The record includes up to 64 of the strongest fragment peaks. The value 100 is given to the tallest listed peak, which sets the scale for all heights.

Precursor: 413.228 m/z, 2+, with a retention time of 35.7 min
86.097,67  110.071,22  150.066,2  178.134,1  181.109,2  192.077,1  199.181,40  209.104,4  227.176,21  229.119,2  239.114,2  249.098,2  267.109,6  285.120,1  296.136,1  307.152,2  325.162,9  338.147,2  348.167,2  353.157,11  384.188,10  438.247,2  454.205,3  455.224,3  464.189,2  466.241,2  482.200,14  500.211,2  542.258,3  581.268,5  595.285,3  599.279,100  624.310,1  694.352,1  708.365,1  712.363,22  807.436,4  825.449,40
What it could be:
#1 LLGSAHEV	high
Molecular formula: C36H60N10O12 | Theoretical neutral mass: 824.4392 Da | Bonds covered: 6 of 7 | From protein: Spectrin alpha chain, non-erythrocytic 1 (SPTAN1, Q13813) | Precursor neutral mass: 824.441 Da
Peak identities:
86.097,67 [imm(L/I)]  110.071,22 [imm(H)]  150.066,2 [n/a]  178.134,1 [n/a]  181.109,2 [int. AH-CO]  192.077,1 [n/a]  199.181,40 [a2]  209.104,4 [int. AH]  227.176,21 [b2]  229.119,2 [y2-H2O]  239.114,2 [int. HE-CO]  249.098,2 [int. HE-H2O]  267.109,6 [int. HE]  285.120,1 [n/a]  296.136,1 [int. SAH]  307.152,2 [n/a]  325.162,9 [n/a]  338.147,2 [int. AHE]  348.167,2 [n/a]  353.157,11 [int. GSAH]  384.188,10 [y3]  438.247,2 [n/a]  454.205,3 [n/a]  455.224,3 [y4]  464.189,2 [n/a]  466.241,2 [n/a]  482.200,14 [n/a]  500.211,2 [n/a]  542.258,3 [y5]  581.268,5 [y6-H2O]  595.285,3 [n/a]  599.279,100 [y6]  624.310,1 [n/a]  694.352,1 [y7-H2O]  708.365,1 [b7]  712.363,22 [y7]  807.436,4 [n/a]  825.449,40 [precursor]

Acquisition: The sample originates from Homo sapiens. Recorded for this sample: run type: fraction series; strain: SK-N-MC expressing HLA-A*02:01; material: cells; health: Ewing sarcoma; treatment: untreated; extract: HLA class I peptides (bb7.2 immunoprecipitation); fraction: 4. Proteolytic digestion was not part of the sample preparation. Analysis was carried out on Orbitrap Fusion.